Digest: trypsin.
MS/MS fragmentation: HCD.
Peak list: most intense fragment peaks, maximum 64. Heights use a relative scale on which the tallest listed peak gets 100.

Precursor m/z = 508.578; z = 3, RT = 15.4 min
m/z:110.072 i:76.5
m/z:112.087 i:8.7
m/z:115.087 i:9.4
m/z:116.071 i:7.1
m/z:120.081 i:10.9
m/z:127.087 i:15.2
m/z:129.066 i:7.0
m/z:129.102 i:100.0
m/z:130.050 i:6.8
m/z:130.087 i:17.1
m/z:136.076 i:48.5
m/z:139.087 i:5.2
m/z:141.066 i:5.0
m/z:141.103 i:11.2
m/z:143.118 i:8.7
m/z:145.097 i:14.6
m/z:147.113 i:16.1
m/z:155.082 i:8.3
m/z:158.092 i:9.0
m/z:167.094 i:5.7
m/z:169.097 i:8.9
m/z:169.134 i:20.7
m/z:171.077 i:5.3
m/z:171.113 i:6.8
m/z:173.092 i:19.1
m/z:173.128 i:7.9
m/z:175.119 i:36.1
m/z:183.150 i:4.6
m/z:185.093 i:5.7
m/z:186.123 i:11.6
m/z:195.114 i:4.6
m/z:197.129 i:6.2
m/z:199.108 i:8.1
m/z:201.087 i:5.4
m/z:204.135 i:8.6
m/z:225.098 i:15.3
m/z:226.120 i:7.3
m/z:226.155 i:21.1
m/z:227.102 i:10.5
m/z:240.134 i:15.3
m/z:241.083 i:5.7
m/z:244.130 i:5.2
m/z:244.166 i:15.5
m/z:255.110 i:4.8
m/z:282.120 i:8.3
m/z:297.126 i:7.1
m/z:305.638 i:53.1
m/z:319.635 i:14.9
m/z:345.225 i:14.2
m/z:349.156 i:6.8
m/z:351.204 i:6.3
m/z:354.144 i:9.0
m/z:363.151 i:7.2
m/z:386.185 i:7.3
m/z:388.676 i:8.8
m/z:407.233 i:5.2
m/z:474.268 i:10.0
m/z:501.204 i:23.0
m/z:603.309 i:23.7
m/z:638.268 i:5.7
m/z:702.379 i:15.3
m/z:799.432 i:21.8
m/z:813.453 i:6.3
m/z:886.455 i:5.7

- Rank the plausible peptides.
  DRNDHSPVEEGIR
Estimated confidence: 0.99
Runners-up: nothing close

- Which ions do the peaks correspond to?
  H immonium = 110.072, R-17 immonium = 112.087, y1-17 = 158.092, y1 = 175.119, b2-17 = 255.110, b5(2+) = 319.635, y3 = 345.225, b6-18(2+) = 354.144, b6(2+) = 363.151, y4 = 474.268, b4 = 501.204, y5 = 603.309, b5 = 638.268, y6 = 702.379, y7 = 799.432, y8 = 886.455

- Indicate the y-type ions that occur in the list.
  y1, y3, y4, y5, y6, y7 and y8.

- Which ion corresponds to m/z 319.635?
  m/z 319.635 = b5(2+); the first 5 residues (DRNDH), charge 2+.

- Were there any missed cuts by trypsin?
  1, C-terminal to R2.